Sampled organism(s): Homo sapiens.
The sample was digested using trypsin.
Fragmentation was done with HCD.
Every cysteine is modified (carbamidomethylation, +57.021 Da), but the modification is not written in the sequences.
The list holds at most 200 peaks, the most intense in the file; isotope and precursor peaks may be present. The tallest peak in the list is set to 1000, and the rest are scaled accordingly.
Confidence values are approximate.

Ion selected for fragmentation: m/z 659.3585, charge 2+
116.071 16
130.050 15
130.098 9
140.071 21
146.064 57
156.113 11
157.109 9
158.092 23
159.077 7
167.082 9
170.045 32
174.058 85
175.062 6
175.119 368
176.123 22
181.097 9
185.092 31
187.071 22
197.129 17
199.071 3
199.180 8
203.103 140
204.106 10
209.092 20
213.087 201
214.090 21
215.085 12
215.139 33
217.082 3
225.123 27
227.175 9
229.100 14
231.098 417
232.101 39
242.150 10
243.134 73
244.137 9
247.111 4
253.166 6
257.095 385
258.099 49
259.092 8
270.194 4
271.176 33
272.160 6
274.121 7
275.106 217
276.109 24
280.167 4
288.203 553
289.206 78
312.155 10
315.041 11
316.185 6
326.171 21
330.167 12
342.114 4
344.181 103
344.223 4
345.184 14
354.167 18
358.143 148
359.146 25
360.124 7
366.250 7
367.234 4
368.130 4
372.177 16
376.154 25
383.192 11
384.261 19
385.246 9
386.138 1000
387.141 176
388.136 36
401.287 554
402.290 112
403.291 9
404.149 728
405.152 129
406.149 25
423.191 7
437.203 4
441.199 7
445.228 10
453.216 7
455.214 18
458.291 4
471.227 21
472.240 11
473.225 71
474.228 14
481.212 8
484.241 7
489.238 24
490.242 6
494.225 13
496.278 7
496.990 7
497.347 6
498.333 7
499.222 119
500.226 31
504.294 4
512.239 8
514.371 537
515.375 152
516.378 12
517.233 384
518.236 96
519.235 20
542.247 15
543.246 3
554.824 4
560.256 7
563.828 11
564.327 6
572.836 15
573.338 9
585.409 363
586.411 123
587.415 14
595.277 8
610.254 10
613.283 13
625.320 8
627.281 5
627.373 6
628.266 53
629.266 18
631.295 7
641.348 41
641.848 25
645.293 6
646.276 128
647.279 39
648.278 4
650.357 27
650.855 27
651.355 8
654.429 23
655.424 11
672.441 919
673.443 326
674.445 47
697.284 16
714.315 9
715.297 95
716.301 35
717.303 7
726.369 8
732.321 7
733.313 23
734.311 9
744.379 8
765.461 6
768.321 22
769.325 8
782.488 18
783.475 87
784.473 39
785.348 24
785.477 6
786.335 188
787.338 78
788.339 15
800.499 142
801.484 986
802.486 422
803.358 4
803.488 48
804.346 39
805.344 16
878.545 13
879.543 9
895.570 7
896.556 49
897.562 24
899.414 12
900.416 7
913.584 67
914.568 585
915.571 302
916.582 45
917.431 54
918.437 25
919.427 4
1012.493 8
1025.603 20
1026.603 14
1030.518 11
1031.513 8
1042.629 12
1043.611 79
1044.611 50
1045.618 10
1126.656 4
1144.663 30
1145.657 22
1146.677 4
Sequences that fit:
- (carb)-MTELQSALLLR | probable, 90%
Mods: carbamylation on the N-terminus
Molecular formula: C56H100N16O18S
Precursor error: -7.4 ppm
Explained intensity: 43%
Bonds covered: 9 of 10
Residues whose order the peaks leave open: M1-T2
Matched peaks: 157.109 (y(1)-H2O+), 158.092 (y(1)-NH3+), 159.077 (internal-SA), 175.119 (y(1)+), 176.123 (y(1)+ iso1), 199.180 (internal-LL-CO), 203.103 (internal-TE-CO), 204.106 (internal-TE-CO iso1), 213.087 (internal-TE-H2O), 214.090 (internal-TE-H2O iso1), 215.139 (internal-EL-CO), 225.123 (internal-EL-H2O), 227.175 (internal-LL), 231.098 (internal-TE), 232.101 (internal-TE iso1), 242.150 (internal-LQ), 243.134 (internal-EL), 244.137 (internal-EL iso1), 270.194 (y(2)-H2O+), 271.176 (y(2)-NH3+), 272.160 (internal-SAL), 288.203 (y(2)+), 289.206 (y(2)+ iso1), 326.171 (internal-TEL-H2O), 344.181 (internal-TEL), 345.184 (internal-TEL iso1), 384.261 (y(3)-NH3+), 385.246 (internal-SALL), 401.287 (y(3)+), 402.290 (y(3)+ iso1), 403.291 (y(3)+ iso2), 472.240 (internal-TELQ), 497.347 (y(4)-NH3+), 514.371 (y(4)+), 515.375 (y(4)+ iso1), 516.378 (y(4)+ iso2), 563.828 (y(10)-NH3++), 564.327 (y(10)-NH3++ iso1), 585.409 (y(5)+), 586.411 (y(5)+ iso1), 587.415 (y(5)+ iso2), 650.357 (precursor-H2O++), 650.855 (precursor-H2O++ iso1), 651.355 (precursor-H2O++ iso2), 654.429 (y(6)-H2O+), 672.441 (y(6)+), 673.443 (y(6)+ iso1), 674.445 (y(6)+ iso2), 733.313 (b(6)+), 734.311 (b(6)+ iso1), 782.488 (y(7)-H2O+), 783.475 (y(7)-NH3+), 784.473 (y(7)-NH3+ iso1), 785.477 (y(7)-NH3+ iso2), 800.499 (y(7)+), 895.570 (y(8)-H2O+), 896.556 (y(8)-NH3+), 897.562 (y(8)-NH3+ iso1), 913.584 (y(8)+), 1025.603 (y(9)-NH3+), 1026.603 (y(9)-NH3+ iso1), 1030.518 (b(9)+), 1031.513 (b(9)+ iso1), 1042.629 (y(9)+), 1126.656 (y(10)-NH3+)